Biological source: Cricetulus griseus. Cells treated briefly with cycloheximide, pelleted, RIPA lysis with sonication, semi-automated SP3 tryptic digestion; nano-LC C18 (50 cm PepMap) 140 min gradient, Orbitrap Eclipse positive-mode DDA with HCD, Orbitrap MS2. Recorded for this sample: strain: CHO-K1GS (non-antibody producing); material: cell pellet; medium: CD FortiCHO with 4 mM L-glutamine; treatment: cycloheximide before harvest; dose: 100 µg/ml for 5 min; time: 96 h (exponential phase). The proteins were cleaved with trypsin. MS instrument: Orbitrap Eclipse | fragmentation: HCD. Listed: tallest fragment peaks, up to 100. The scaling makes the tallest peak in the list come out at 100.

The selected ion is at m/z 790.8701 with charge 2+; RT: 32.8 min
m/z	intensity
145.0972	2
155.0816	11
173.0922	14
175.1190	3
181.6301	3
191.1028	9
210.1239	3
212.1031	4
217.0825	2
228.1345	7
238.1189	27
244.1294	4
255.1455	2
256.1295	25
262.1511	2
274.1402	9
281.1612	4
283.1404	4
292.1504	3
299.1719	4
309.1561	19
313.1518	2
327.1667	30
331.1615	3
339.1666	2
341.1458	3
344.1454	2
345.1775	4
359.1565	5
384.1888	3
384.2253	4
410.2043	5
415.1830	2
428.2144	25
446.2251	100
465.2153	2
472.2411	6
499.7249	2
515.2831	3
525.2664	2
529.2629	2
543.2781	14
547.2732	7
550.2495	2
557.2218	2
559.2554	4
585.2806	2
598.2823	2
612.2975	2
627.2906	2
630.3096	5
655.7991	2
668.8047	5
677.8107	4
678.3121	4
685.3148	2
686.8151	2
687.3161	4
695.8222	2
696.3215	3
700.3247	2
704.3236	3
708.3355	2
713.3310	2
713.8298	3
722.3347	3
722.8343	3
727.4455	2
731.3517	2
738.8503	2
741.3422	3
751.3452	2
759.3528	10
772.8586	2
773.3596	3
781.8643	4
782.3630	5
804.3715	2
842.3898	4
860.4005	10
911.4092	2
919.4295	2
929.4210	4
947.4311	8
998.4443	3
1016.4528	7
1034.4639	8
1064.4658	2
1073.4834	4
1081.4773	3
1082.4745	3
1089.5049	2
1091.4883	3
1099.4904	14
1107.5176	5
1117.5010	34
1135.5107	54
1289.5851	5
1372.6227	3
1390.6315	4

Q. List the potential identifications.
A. KDDLASETSSTPGTAT
How sure: confident

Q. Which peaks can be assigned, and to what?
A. 155.0816 internal PG | 173.0922 y(2)-H2O | 191.1028 y(2) | 217.0825 internal SE | 238.1189 internal TPG-H2O | 244.1294 b(2) | 256.1295 internal TPG | 274.1402 y(3)-H2O | 292.1504 y(3) | 327.1667 internal PGTA | 331.1615 a(3) | 341.1458 b(3)-H2O | 344.1454 internal DDL | 359.1565 b(3) | 415.1830 internal DDLA | 428.2144 y(5)-H2O | 446.2251 y(5) | 465.2153 b(9)-H2O^2+ | 472.2411 b(4) | 515.2831 a(5) | 525.2664 b(5)-H2O | 529.2629 y(6)-H2O | 543.2781 b(5) | 547.2732 y(6) | 559.2554 b(11)-H2O^2+ | 612.2975 b(6)-H2O | 630.3096 b(6) | 686.8151 b(14)-H2O^2+ | 687.3161 b(14)-H2O^2+ M+1 | 695.8222 b(14)^2+ | 696.3215 b(14)^2+ M+1 | 722.3347 b(15)-H2O^2+ | 722.8343 b(15)-H2O^2+ M+1 | 741.3422 b(7)-H2O | 759.3528 b(7) | 781.8643 precursor-H2O^2+ | 782.3630 precursor-NH3^2+ | 804.3715 y(9)-H2O | 842.3898 b(8)-H2O | 860.4005 b(8) | 929.4210 b(9)-H2O | 947.4311 b(9) | 1016.4528 b(10)-H2O | 1034.4639 b(10) | 1091.4883 y(12)-H2O | 1107.5176 a(11) | 1117.5010 b(11)-H2O | 1135.5107 b(11) | 1289.5851 b(13) | 1372.6227 b(14)-H2O | 1390.6315 b(14)

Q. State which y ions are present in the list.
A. y2, y3, y5 and y6.

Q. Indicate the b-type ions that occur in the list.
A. b2, b3, b4, b5, b6, b7, b8, b9, b10, b11, b13 and b14.

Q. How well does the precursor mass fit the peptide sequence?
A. The deviation from the calculated m/z of 790.8679 is +2.7 ppm.

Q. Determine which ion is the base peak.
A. The signal at m/z 446.2251 corresponds to y(5), namely the last 5 residues (PGTAT), charge 1+.